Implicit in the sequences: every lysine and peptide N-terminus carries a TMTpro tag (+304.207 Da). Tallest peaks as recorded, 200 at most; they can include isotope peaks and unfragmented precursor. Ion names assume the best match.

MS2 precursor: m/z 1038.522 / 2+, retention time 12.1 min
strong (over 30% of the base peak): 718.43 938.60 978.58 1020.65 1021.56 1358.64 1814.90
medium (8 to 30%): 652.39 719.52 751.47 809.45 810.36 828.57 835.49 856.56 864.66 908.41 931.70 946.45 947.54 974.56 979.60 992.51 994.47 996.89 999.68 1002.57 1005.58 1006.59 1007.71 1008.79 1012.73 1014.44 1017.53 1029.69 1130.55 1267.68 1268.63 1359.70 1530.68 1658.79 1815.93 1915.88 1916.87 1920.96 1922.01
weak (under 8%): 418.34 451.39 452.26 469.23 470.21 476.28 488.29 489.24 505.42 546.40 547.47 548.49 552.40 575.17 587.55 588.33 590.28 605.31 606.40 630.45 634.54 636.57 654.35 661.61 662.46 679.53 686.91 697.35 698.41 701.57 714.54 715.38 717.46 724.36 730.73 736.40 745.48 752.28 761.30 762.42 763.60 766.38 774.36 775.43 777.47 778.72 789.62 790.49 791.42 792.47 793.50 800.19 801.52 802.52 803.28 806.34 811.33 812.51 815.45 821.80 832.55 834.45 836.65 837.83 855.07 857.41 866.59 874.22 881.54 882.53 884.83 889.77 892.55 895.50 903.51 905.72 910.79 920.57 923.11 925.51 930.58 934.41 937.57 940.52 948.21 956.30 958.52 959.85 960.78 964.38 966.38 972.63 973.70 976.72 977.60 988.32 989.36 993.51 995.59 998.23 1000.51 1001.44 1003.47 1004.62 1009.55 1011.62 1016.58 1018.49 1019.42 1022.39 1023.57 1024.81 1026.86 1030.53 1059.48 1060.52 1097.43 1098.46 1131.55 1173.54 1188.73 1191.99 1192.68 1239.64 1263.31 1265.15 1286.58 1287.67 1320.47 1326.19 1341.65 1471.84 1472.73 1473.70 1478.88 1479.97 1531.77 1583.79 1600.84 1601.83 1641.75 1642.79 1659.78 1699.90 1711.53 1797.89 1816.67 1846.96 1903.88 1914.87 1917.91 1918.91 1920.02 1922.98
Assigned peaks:
476.28,y4
605.31,y5
809.45,y7
946.45,y8
1059.48,y9
1173.54,y10
1287.67,y11
1358.64,y12
1530.68,y14
1658.79,y15
418.34,b1
546.40,b2
718.43,b4
903.51,b6
1017.53,b7
1130.55,b8
1267.68,b9
1471.84,b11
1600.84,b12
1699.90,b13
1814.90,b14
791.42,y7-H2O
1341.65,y12-NH3
1641.75,y15-NH3
1583.79,b12-NH3
1797.89,b14-NH3
1029.69,prec-H2O++
547.47,b2 13C
719.52,b4 13C
810.36,y7 13C
947.54,y8 13C
1018.49,b7 13C
1060.52,y9 13C
1131.55,b8 13C
1268.63,b9 13C
1359.70,y12 13C
1531.77,y14 13C
1601.83,b12 13C
1642.79,y15-NH3 13C
1659.78,y15 13C
1815.93,b14 13C
Interpretation: LQGDANNLHGFEVDSR - near certain
Molecular formula: C82[13C]7H139N25[15N]2O30
Calculated monoisotopic mass: 2075.0357 Da
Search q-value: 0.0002
Protein's organism: Homo sapiens
Neutral mass: 2075.029 Da
Residues the ladder does not order: G3-D4, G10-F11, S15-R16

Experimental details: Species: Homo sapiens. The sample: strain: HEK293T; material: cultured cells; extract: AHA-labelled newly synthesized proteins, streptavidin enrichment. The sample was digested using trypsin. Fragmentation by CID; spectra measured on Orbitrap Fusion Lumos. The fragment scans are low resolution (about ±0.5 m/z).